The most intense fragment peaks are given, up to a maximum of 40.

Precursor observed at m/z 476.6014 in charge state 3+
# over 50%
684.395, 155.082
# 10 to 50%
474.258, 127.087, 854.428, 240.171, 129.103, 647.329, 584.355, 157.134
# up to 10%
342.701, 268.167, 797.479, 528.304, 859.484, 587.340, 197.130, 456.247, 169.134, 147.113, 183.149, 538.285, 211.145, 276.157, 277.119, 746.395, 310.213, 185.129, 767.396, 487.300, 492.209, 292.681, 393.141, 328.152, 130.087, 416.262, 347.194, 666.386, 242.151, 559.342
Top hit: ALGMPVLVPEHHK (fairly high)
Elemental formula: C65H106N18O16S
Theoretical neutral mass: 1426.7755 Da
Mass error: +4.8 ppm
Explained intensity: 14%
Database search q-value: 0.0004
Measured neutral mass: 1426.782 Da
Residues the ladder does not order: A1-L2, P5-V6, P9-H12
Peak labels:
129.10 → y1-H2O
130.09 → y1-NH3
147.11 → y1
157.13 → a2
185.13 → b2
242.15 → b3
528.30 → y9^2
647.33 → y5
746.40 → y6
859.48 → y7

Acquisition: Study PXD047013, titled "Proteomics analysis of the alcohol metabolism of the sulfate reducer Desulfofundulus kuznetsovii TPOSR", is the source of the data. Taxonomy: Desulfofundulus sp. TPOSR. Sample conditions: strain: TPOSR (DSM 110707); genome: GCF_011393055.1; material: cells; treatment: lactate (20 mM) as electron donor; time: mid-exponential phase. Proteolysis was carried out with trypsin. MS/MS on Orbitrap Exploris 480, fragmentation by HCD.